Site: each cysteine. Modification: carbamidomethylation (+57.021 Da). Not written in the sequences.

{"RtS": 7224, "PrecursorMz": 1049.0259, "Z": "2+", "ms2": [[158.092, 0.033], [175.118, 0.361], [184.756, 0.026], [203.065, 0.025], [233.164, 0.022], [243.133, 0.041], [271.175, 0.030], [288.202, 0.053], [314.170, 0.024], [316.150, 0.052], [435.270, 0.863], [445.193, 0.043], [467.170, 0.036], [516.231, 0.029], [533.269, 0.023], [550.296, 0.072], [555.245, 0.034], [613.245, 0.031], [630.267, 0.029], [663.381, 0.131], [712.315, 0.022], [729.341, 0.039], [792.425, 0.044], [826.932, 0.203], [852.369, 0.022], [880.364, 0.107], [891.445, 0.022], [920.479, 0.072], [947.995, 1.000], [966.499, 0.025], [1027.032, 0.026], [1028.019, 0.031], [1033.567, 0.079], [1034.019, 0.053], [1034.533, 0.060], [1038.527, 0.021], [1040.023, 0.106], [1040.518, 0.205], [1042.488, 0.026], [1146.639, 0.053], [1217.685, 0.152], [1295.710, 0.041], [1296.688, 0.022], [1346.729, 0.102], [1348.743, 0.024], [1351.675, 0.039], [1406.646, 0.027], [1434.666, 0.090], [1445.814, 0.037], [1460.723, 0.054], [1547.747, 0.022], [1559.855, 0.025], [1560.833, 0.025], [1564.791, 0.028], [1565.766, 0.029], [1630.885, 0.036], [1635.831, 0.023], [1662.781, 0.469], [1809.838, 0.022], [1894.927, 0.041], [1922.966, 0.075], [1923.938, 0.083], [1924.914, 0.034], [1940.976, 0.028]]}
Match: SDLEANVEALIQEIDFLR plus a sodium ion in place of a proton (+21.982 Da), site not determined, probability 0.90
Neutral mass: 2096.037 Da
Ion assignments:
948.00 y_16++
435.27 y_3
1662.78 b_15
175.12 y_1
1040.52 precursor-NH3++
1217.69 y_10
663.38 y_5
880.36 b_8
1040.02 precursor-H2O++
1346.73 y_11
1434.67 b_13
1033.57 y_8
920.48 y_7
550.30 y_4
288.20 y_2
1146.64 y_9
316.15 b_3
792.43 y_6
243.13 int EI
1445.81 y_12
1630.89 y_14
467.17 b_4
158.09 y_1-NH3
271.18 y_2-NH3
1559.86 y_13
203.07 b_2
314.17 int EAL
533.27 y_4-NH3
1809.84 b_16
852.37 a_8
1547.75 b_14
891.45 y_15++

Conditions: The sample derives from Homo sapiens. Protein cleavage by trypsin. Instrument used: Q Exactive. Fragmentation used: HCD.